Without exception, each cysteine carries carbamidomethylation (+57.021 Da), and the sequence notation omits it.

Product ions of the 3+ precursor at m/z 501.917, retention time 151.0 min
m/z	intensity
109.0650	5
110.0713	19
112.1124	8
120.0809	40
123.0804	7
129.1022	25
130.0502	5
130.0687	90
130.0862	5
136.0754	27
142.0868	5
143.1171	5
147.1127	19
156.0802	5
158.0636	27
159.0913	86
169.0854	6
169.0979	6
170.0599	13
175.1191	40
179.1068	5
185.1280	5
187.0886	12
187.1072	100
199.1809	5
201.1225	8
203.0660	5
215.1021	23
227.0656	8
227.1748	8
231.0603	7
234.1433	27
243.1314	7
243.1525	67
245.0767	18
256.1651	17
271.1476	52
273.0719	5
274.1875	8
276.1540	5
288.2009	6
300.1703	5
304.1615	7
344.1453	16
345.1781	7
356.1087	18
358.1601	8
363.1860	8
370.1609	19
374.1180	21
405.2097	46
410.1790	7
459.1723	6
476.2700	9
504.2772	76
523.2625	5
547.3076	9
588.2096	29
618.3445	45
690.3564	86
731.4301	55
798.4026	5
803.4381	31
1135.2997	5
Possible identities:
1. DVEDEILWVTER: 0.99
Mods: none; Molecular formula: C66H102N16O24; Intensity explained: 43%; Cleavages seen: 10 of 11; From protein: Spectrin beta chain (Sptbn2, Q68FG2); Taxon: Mus musculus; Measured neutral mass: 1502.729 Da
Fragment ions:
y1 175.1191
y2 304.1615
y3 405.2097
y4 504.2772
y5 690.3564
y6 803.4381
b2 215.1021
b3 344.1453
b4 459.1723
b5 588.2096
a2 187.1072
int. EDE-H2O 356.1087
int. DEI 358.1601
int. EDE 374.1180
Imm-W 159.0913

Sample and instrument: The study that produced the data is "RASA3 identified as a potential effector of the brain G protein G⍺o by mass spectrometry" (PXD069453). The sample originates from Mus musculus. The sample: material: whole brain lysate immunoprecipitate; treatment: control IgG IP; extract: gel plug in-gel tryptic digest. The enzyme used for digestion was trypsin. Measurements were performed with Q Exactive Plus as the instrument.